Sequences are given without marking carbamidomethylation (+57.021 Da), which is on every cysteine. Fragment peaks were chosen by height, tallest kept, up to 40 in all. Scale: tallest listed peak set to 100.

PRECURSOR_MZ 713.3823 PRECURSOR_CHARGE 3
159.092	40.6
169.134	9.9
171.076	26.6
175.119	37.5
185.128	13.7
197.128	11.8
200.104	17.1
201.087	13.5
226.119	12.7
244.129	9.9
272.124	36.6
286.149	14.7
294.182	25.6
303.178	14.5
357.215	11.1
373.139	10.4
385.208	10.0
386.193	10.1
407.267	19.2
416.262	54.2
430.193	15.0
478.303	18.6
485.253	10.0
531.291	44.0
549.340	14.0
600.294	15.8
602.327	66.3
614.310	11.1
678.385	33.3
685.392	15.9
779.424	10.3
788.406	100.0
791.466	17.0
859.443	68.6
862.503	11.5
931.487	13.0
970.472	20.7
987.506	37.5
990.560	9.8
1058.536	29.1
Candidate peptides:
- STTPPVLAAELAQAWADIQR [probable]
Mods: none | Elemental formula: C95H152N26O30 | Mass error: +3.9 ppm | Share of listed intensity explained: 83% | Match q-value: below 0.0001 | From protein: SprT-like domain-containing protein (OGH68_26530, A0ABY6ICD3) | Location: 2-21 | Organism: Streptomyces peucetius | Order not shown by the fragments: S1-L11
Labelled peaks: y1 = 175.12 | y2 = 303.18 | y3 = 416.26 | y4 = 531.29 | y5 = 602.33 | y6 = 788.41 | y7 = 859.44 | y8 = 987.51 | y9 = 1058.54 | y2-NH3 = 286.15 | y6-NH3^2 = 386.19 | y8-NH3 = 970.47 | y8-H2O^2 = 485.25 | b2-H2O = 171.08 | b3-H2O = 272.12 | b7-H2O = 678.39 | internal-PV-CO = 169.13 | internal-LA = 185.13 | internal-PV = 197.13 | internal-AQ = 200.10 | internal-AE = 201.09 | internal-PPV = 294.18 | internal-LAAE = 385.21 | internal-PPVL = 407.27 | internal-PPVLA = 478.30 | internal-PPVLAA = 549.34 | immonium W = 159.09

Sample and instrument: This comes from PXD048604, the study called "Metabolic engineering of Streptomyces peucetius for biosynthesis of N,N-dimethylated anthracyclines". The sample is from Streptomyces peucetius subsp. caesius. Cleaved with trypsin. Instrument: Q Exactive HF; fragmentation: HCD.